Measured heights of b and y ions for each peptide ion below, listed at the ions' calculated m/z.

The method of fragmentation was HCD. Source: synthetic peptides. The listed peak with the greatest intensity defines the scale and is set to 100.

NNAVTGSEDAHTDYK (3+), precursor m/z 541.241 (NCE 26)
147.11	5	y1
229.09	38	b2
300.13	34	b3
310.18	48	y2
332.16	1	y5++
367.68	3	y6++
399.20	6	b4
425.19	3	y7++
489.71	2	y8++
500.25	1	b5
526.25	5	y4
533.23	7	y9++
561.74	31	y10++
612.26	100	y11++
644.30	1	b7
661.80	47	y12++
663.31	5	y5
697.32	29	y13++
734.35	5	y6
849.37	4	y7
978.42	3	y8
1065.45	4	y9
1122.47	9	y10
1223.52	8	y11

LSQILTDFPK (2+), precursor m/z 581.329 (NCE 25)
147.11	3	y1
201.12	24	b2
244.17	24	y2
329.18	47	b3
360.70	7	y6++
391.23	17	y3
417.24	1	y7++
442.27	30	b4
481.27	32	y8++
506.26	15	y4
524.79	14	y9++
555.35	9	b5
607.31	59	y5
656.40	2	b6
720.39	100	y6
771.42	2	b7
833.48	69	y7
918.49	2	b8
961.54	26	y8
1015.55	1	b9
1048.57	25	y9

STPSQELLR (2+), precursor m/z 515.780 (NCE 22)
175.12	1	y1
189.09	9	b2
286.14	1	b3
288.20	1	y2
329.70	1	y5++
373.17	1	b4
373.21	1	y6++
401.29	1	y3
421.74	100	y7++
472.26	1	y8++
501.23	1	b5
530.33	1	y4
630.27	1	b6
658.39	1	y5
743.36	1	b7
745.42	1	y6
842.47	13	y7
856.44	1	b8

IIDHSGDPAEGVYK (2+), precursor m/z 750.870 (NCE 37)
147.11	54	y1
227.18	7	b2
310.18	100	y2
342.20	5	b3
369.67	1	b7++
409.24	9	y3
418.20	6	b8++
439.72	3	y8++
453.72	3	b9++
466.27	42	y4
479.26	20	b4
518.24	5	b10++
546.75	3	b11++
566.29	15	b5
580.27	15	y11++
595.31	18	y5
623.31	5	b6
637.79	7	y12++
666.35	6	y6
738.34	75	b7
763.40	99	y7
835.39	5	b8
878.43	7	y8
906.43	16	b9
935.45	20	y9
1022.48	36	y10
1035.47	9	b10
1092.50	32	b11
1159.54	6	y11
1191.56	9	b12
1274.56	7	y12

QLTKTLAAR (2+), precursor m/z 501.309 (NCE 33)
175.12	29	y1
242.15	15	b2
246.16	8	y2
317.19	21	y3
330.21	13	y6++
343.20	6	b3
380.74	15	y7++
430.28	35	y4
437.28	8	y8++
471.29	2	b4
531.32	96	y5
572.34	1	b5
659.42	42	y6
760.47	100	y7
873.55	5	y8

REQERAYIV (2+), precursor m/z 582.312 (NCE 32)
118.09	19	y1
231.17	53	y2
286.15	28	b2
350.18	90	b5++
385.70	34	b6++
414.21	21	b3
467.23	86	b7++
523.77	100	b8++
543.25	49	b4
621.37	55	y5
750.41	10	y6
878.47	56	y7
933.45	8	b7
1007.52	66	y8

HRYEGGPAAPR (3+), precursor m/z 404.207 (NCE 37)
147.59	8	b2++
175.12	38	y1
229.12	3	b3++
256.15	18	y5++
272.17	30	y2
293.64	11	b4++
294.17	20	b2
322.15	16	b5++
343.21	33	y3
350.66	22	b6++
399.19	6	b7++
414.25	100	y4
434.71	2	b8++
457.23	3	b3
511.30	22	y5
537.28	7	y10++
568.32	8	y6
586.27	7	b4
625.34	9	y7
643.29	7	b5
700.32	52	b6
754.38	2	y8
868.41	1	b8
917.45	2	y9

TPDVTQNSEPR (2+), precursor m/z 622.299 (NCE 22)
175.12	3	y1
199.11	20	b2
272.17	92	y2
314.13	31	b3
401.21	9	y3
413.20	63	b4
416.20	10	y7++
465.74	1	y8++
488.25	14	y4
514.25	20	b5
523.25	15	y9++
571.78	100	y10++
602.29	27	y5
642.31	10	b6
730.35	26	y6
756.35	6	b7
831.40	80	y7
843.38	3	b8
930.46	16	y8
972.43	29	b9
1045.49	21	y9
1069.48	1	b10
1142.54	1	y10

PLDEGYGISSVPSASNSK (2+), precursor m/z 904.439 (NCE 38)
147.11	7	y1
211.14	18	b2
234.14	13	y2
326.17	49	b3
348.19	11	y3
435.22	20	y4
455.21	13	b4
506.26	13	y5
512.24	6	b5
593.29	10	y6
675.30	4	b6
690.34	100	y7
732.32	5	b7
789.41	7	y8
799.37	2	y16++
845.40	2	b8
876.44	4	y9
932.44	2	b9
963.47	10	y10
1133.58	6	y12
1353.66	2	y14

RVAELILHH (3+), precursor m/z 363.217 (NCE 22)
147.07	1	y2++
156.08	26	y1
164.11	1	b3++
203.61	7	y3++
228.63	3	b4++
256.18	4	b2
260.16	17	y4++
285.17	2	b5++
293.14	14	y2
316.70	9	y5++
327.21	17	b3
341.72	1	b6++
381.22	1	y6++
398.26	1	b7++
406.22	69	y3
416.74	1	y7++
456.26	92	b4
466.79	2	b8++
519.30	39	y4
569.34	100	b5
632.39	8	y5
682.42	10	b6
761.43	1	y6
795.51	2	b7

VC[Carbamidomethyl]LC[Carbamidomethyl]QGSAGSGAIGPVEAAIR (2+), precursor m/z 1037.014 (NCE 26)
175.12	14	y1
260.11	19	b2
288.20	8	y2
359.24	10	y3
373.19	12	b3
430.28	14	y4
533.22	9	b4
559.32	15	y5
661.28	11	b5
718.30	6	b6
755.44	24	y7
770.91	3	y17++
805.33	2	b7
812.46	100	y8
850.92	7	y18++
876.37	9	b8
907.46	6	y19++
925.55	29	y9
933.39	4	b9
996.58	11	y10
1053.61	32	y11
1077.45	3	b11
1140.64	15	y12
1148.48	10	b12
1197.66	56	y13
1261.57	12	b13
1268.70	24	y14
1318.59	3	b14
1355.73	14	y15
1412.75	38	y16
1540.81	17	y17
1700.84	9	y18
1813.92	2	y19

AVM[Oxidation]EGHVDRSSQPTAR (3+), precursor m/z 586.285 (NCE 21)
171.11	21	b2
318.15	8	b3
444.26	15	y4
451.74	7	y8++
509.26	15	y9++
549.75	5	b10++
558.79	18	y10++
593.27	5	b11++
627.32	23	y11++
655.83	35	y12++
657.30	8	b12++
720.35	54	y13++
793.87	100	y14++

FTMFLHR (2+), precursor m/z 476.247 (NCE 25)
175.12	14	y1
249.12	34	b2
286.67	2	y4++
312.18	14	y2
352.19	36	y5++
380.16	3	b3
402.71	25	y6++
425.26	27	y3
572.33	58	y4
703.37	100	y5
777.38	3	b6
804.42	29	y6